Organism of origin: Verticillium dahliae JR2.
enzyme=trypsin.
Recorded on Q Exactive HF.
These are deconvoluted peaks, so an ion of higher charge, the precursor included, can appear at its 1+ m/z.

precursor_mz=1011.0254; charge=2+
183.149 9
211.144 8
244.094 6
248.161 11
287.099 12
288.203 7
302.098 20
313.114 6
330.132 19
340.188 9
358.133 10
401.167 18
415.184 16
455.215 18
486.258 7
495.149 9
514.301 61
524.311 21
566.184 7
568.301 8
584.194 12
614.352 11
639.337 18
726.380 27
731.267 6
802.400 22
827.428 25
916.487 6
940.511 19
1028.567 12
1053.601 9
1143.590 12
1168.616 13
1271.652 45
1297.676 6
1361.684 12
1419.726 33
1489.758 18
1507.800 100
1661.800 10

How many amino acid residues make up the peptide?
Residues: 18.

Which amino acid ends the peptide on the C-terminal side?
Arginine, i.e. R.

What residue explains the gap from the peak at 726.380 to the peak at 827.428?
The separation is 101.048, consistent with threonine (T) at residue mass 101.048.

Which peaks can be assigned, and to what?
288.203 [y2], 514.301 [y4], 726.380 [y6], 827.428 [y7], 940.511 [y8], 1053.601 [y9], 1168.616 [y10], 1297.676 [y11], 1507.800 [y13], 330.132 [b3], 401.167 [b4], 1489.758 [b14-18], 183.149 [internal LP-28], 211.144 [internal LP], 302.098 [internal DDA], 340.188 [internal PLE], 415.184 [internal DDAL], 455.215 [internal PLED], 568.301 [internal PLEDI]

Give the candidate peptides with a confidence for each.
VDDALPLEDILTPDPELR
Probability: 99%
Also possible: n/a

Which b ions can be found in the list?
b3 and b4.

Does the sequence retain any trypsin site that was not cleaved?
None.

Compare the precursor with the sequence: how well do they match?
The computed m/z is 1011.0255; the error is therefore -0.1 ppm.